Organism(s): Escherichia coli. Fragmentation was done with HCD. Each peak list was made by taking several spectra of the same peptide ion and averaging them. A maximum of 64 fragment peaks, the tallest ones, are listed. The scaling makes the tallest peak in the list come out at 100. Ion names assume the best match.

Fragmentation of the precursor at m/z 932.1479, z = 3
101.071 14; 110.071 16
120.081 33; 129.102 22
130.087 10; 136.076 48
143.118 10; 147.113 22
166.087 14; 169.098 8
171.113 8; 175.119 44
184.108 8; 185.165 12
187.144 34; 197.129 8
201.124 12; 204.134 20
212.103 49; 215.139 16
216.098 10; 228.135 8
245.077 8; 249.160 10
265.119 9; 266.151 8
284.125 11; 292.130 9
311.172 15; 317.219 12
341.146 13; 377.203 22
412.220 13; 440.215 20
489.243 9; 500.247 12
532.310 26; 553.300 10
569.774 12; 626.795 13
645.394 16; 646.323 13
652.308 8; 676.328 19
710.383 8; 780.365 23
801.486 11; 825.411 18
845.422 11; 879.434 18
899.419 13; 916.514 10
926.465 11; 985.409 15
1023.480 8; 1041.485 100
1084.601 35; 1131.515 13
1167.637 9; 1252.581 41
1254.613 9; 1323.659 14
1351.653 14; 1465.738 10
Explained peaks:
- immonium Q, 101.071
- y1-H2O, 129.102
- y1-NH3, 130.087
- y1, 147.113
- y2, 204.134
- b2, 245.077
- int. PAD, 284.125
- int. PNV, 311.172
- y3, 317.219
- int. PADG, 341.146
- int. PADGV, 440.215
- b4, 500.247
- y5, 532.310
- int. PADGVI, 553.300
- b10++, 569.774
- b11++, 626.795
- y6, 645.394
- b12++, 676.328
- b6, 710.383
- y8, 801.486
- b7, 825.411
- y9, 916.514
- b8, 926.465
- b9-H2O, 1023.480
- b9, 1041.485
- y11, 1084.601
- y12-CH4SO, 1167.637
- b11, 1252.581
- a12, 1323.659
- b12, 1351.653
Proposed peptides:
  DEVRPIDTDPNVLVM[+15.9949]PADGVISQLGK - 99%
Modified residues: oxidation on M15; Formula: C120H200N32O42S; Theoretical neutral mass: 2793.4219 Da; Explained intensity: 50%; Bond coverage: 17 of 25; Protein: Phosphatidylserine decarboxylase proenzyme (psd, P0A8K1); Residues: 73-98